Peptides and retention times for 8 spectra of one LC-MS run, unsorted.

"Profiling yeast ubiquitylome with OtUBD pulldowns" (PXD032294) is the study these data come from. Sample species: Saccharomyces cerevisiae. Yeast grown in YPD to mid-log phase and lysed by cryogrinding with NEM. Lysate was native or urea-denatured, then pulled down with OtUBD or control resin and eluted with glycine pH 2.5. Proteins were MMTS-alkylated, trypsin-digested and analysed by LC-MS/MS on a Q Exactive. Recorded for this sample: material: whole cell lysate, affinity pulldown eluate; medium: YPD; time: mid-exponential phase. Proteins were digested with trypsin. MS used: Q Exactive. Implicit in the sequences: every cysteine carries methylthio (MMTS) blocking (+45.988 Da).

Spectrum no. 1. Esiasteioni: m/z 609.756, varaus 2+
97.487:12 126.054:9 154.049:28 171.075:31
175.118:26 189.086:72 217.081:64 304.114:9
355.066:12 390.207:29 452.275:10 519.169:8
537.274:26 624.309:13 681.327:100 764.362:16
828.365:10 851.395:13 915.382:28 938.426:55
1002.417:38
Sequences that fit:
1) SESSM[Oxidation]GSFSQR [99%]
Fragment assignments: {"y1": 175.118, "a2": 189.086, "b2": 217.081, "b3": 304.114, "y3": 390.207, "y4": 537.274, "y5": 624.309, "y6": 681.327, "y7-64": 764.362, "y7": 828.365, "y8-64": 851.395, "y8": 915.382, "y9-64": 938.426, "y9": 1002.417}
Recorded at 30.4 min

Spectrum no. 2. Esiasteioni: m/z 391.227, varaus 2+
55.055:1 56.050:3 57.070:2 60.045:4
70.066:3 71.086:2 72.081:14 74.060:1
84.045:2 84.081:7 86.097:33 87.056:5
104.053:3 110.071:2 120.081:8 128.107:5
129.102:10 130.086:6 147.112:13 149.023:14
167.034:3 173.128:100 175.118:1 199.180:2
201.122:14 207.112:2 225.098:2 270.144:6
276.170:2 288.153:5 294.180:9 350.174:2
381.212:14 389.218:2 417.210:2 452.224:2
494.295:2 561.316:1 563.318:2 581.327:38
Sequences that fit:
1) SISLSFK [99%]
Fragment assignments: {"a1": 60.045, "Imm-K-17": 84.081, "Imm-L/I": 86.097, "Imm-F": 120.081, "y1-18": 129.102, "y1-17": 130.086, "y1": 147.112, "a2": 173.128, "b2": 201.122, "b3-18": 270.144, "y2-18": 276.170, "b3": 288.153, "y2": 294.180, "y3": 381.212, "y4": 494.295, "y5-18": 563.318, "y5": 581.327}
Recorded at 87.7 min

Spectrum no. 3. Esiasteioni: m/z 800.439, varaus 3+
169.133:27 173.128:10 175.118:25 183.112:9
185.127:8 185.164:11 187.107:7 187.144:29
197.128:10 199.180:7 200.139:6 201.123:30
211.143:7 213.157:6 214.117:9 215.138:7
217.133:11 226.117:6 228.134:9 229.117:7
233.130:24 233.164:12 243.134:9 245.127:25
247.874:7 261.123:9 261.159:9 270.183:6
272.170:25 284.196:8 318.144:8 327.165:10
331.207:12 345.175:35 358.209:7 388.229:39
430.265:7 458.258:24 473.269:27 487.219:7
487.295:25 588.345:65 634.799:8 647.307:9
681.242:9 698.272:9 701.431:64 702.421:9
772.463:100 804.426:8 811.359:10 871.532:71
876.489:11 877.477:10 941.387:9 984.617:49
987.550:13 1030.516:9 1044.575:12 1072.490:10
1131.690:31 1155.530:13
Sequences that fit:
1) ISSVAPEENNNLFLVALTVGGVR [99%]
Fragment assignments: {"a2": 173.128, "y1": 175.118, "b2-18": 183.112, "int(AL)": 185.127, "int(LV-28)": 185.164, "int(SV)": 187.107, "int(LT-28)": 187.144, "int(LT-18)": 197.128, "int(NL-28)": 200.139, "b2": 201.123, "int(LV)": 213.157, "int(VGG)": 214.117, "int(LT)": 215.138, "int(NL)": 228.134, "int(LF-28)": 233.164, "int(LF)": 261.159, "int(LVA)": 284.196, "y3": 331.207, "int(SSVA)": 345.175, "y4": 388.229, "a5": 430.265, "b5": 458.258, "y5": 487.295, "y6": 588.345, "int(PEENNN)": 698.272, "y7": 701.431, "y8": 772.463, "y9": 871.532, "y10": 984.617, "y11": 1131.690, "b11": 1155.530}
Recorded at 162.9 min

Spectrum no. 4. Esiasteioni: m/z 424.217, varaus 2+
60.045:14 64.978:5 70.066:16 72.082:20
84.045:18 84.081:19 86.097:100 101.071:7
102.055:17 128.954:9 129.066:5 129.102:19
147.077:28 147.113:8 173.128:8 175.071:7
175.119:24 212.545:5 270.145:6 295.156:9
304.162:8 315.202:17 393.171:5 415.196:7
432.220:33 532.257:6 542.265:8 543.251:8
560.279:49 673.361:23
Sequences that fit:
1) SSIQQER [99%]
Fragment assignments: {"a1": 60.045, "Imm-E-18": 84.045, "Imm-L/I": 86.097, "Imm-Q": 101.071, "Imm-E": 102.055, "a2": 147.077, "b2": 175.071, "y1": 175.119, "b3-18": 270.145, "y2": 304.162, "y3-17": 415.196, "y3": 432.220, "y4-18": 542.265, "y4-17": 543.251, "y4": 560.279, "y5": 673.361}
Recorded at 20.8 min

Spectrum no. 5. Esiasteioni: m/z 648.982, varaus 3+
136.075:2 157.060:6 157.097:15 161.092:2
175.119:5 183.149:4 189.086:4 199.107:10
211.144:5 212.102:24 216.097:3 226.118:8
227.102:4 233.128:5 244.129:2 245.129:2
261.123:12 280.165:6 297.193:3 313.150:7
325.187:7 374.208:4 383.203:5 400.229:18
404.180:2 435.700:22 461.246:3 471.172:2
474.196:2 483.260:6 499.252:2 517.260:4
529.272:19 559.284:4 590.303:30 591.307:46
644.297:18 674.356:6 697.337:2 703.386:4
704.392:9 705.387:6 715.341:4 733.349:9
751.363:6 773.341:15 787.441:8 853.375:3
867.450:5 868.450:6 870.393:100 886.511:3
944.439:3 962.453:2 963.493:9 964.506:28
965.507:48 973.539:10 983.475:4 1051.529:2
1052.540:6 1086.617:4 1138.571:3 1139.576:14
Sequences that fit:
1) TSSQLSFPNIPEDEPQR [99%]
Fragment assignments: {"a2": 161.092, "y1": 175.119, "b2": 189.086, "int(PNI)": 325.187, "y3-17": 383.203, "y3": 400.229, "b4": 404.180, "y7^2+": 435.700, "int(PEDE)": 471.172, "b5-18": 499.252, "b5": 517.260, "y4": 529.272, "y5": 644.297, "b7-18": 733.349, "b7": 751.363, "y6": 773.341, "y7-17": 853.375, "y7": 870.393, "b9-18": 944.439, "b9": 962.453, "y8": 983.475}
Recorded at 108.1 min

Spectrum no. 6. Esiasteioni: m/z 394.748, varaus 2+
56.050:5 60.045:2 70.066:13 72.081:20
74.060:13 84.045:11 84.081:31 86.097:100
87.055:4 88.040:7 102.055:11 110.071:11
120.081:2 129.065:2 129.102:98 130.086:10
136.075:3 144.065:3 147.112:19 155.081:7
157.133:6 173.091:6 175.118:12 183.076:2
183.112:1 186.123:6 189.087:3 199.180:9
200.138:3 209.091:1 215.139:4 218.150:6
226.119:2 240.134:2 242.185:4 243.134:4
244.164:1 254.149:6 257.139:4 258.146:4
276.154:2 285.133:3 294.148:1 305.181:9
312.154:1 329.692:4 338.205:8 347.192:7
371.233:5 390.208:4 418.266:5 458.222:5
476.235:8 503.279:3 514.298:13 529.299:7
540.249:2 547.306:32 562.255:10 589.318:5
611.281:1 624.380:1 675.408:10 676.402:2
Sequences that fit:
1) LKEISAK [99%]
Fragment assignments: {"Imm-S": 60.045, "Imm-E-18": 84.045, "Imm-K-17": 84.081, "Imm-L/I": 86.097, "Imm-E": 102.055, "y1-18": 129.102, "y1-17": 130.086, "y1": 147.112, "y2-18": 200.138, "y2": 218.150, "b2": 242.185, "y3": 305.181, "y6-17^2+": 329.692, "y6^2+": 338.205, "b3": 371.233, "y4": 418.266, "y5-18": 529.299, "y5": 547.306, "b6-18": 624.380, "y6": 675.408}
Recorded at 27.6 min

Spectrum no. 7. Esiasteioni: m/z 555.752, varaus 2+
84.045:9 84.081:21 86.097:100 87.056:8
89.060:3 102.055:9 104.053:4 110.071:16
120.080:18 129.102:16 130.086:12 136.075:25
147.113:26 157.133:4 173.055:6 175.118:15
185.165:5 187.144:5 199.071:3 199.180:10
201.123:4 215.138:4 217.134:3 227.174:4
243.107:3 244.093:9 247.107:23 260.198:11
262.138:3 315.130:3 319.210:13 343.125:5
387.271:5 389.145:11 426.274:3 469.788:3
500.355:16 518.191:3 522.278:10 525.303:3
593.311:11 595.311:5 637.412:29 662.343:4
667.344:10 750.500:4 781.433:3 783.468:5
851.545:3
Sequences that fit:
1) [Gln->pyro-Glu]-QYNEACLLK [99%]
Fragment assignments: {"a1": 84.045, "Imm-K-17": 84.081, "Imm-L/I": 86.097, "Imm-N": 87.056, "Imm-E": 102.055, "y1-18": 129.102, "y1-17": 130.086, "Imm-Y": 136.075, "y1": 147.113, "int(LL-28)": 199.180, "int(LL)": 227.174, "int(NE)": 244.093, "a2": 247.107, "y2": 260.198, "int(NEA)": 315.130, "b3": 389.145, "b4": 518.191, "y4": 522.278, "y5": 593.311}
Recorded at 119.4 min

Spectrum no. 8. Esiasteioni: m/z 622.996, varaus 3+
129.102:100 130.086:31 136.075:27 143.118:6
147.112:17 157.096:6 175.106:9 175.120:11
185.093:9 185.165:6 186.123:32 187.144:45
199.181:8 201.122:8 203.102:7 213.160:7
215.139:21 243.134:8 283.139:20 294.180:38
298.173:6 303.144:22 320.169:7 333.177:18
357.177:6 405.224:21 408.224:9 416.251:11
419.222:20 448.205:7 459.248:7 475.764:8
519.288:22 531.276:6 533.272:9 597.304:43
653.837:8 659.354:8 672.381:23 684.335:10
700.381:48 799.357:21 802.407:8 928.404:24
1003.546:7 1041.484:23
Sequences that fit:
1) YRPPSVHLDQLLDGKE [99%]
Fragment assignments: {"Imm-Y": 136.075, "b2-17": 303.144, "b2": 320.169, "y3": 333.177, "int(LDQ)": 357.177, "b7^2+": 419.222, "y4": 448.205, "b8^2+": 475.764, "b9^2+": 533.272, "b10^2+": 597.304, "b11^2+": 653.837, "a6": 672.381, "b6": 700.381}
Recorded at 109.8 min